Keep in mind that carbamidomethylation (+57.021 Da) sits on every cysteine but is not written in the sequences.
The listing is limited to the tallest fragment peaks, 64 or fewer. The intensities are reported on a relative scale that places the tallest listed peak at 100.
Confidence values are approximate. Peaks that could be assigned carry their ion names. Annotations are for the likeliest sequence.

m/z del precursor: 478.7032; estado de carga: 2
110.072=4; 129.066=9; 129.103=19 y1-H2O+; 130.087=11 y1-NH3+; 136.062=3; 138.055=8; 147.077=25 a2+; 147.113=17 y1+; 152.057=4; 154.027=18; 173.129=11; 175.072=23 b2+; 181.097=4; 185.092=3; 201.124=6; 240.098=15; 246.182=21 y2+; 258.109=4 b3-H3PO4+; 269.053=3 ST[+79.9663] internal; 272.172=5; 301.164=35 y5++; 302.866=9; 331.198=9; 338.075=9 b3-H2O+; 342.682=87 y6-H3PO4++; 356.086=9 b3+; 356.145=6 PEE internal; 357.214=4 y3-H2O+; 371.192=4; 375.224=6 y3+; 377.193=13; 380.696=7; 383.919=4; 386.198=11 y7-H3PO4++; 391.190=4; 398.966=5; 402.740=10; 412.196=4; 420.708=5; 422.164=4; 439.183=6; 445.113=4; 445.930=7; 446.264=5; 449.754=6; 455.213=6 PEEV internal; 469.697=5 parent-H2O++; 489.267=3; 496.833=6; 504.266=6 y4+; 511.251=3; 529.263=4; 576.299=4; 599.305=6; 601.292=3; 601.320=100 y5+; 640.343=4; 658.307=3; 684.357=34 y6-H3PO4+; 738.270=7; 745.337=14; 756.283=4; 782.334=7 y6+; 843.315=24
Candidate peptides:
1) SST[+79.9663]PEEVK (0.99)
Calculated monoisotopic mass: 955.3900 Da; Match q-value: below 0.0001; Source protein: Cofilin-1 (CFL1, P23528); Location: 23-30; Order not fixed by the main ion series: none

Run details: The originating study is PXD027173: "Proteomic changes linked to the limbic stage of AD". In terms of species, the sample is from Homo sapiens. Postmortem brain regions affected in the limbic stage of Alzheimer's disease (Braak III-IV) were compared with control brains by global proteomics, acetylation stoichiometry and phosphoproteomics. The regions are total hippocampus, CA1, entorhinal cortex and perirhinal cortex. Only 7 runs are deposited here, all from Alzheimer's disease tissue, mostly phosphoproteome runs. The sample: material: brain tissue, entorhinal cortex; clinical group: Alzheimer's disease (Braak stage III-IV); extract: Fe(III)-IMAC phosphopeptide enrichment. Digestion was done with trypsin. For these measurements the instrument was Q Exactive HF and fragmentation was done by HCD.